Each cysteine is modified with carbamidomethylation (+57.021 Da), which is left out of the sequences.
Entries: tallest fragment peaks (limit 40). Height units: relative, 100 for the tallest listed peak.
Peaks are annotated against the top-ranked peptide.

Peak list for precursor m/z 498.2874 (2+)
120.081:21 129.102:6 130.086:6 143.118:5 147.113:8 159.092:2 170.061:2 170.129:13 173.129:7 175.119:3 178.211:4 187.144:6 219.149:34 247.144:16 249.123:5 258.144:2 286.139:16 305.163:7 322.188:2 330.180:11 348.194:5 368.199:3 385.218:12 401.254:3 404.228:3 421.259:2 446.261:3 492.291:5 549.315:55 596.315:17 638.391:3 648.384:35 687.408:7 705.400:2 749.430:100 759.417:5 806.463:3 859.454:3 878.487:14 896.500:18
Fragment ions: 175.119 = y1, 322.188 = y2, 421.259 = y3, 492.291 = y4, 549.315 = y5, 648.384 = y6, 749.430 = y7, 896.500 = y8, 247.144 = b2, 348.194 = b3, 305.163 = y2-NH3, 404.228 = y3-NH3, 878.487 = y8-H2O, 330.180 = b3-H2O, 219.149 = a2, 249.123 = internal-FT, 258.144 = internal-TVG, 120.081 = immonium F
Candidate: VFTVGAVFR 99%
Molecular formula: C48H74N12O11; Matched intensity: 71%; Bond coverage: 8 of 8; Precursor neutral mass: 994.560 Da; Stretches of unproven order: none

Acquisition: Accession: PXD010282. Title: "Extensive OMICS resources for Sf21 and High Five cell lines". Organisms in this study: Spodoptera frugiperda and Trichoplusia ni. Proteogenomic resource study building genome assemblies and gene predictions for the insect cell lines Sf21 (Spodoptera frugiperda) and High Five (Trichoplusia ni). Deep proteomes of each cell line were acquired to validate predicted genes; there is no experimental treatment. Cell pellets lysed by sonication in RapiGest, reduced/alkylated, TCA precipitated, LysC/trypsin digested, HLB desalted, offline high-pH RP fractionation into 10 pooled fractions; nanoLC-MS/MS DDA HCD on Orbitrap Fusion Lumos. The sample: strain: High Five; material: cells; extract: tryptic peptides, high pH reversed-phase prefractionated; method: MaxQuant Andromeda peak list, HCD FTMS. The peptides result from digestion with trypsin. Fragments with a clear isotope pattern were recalculated as singly charged ions.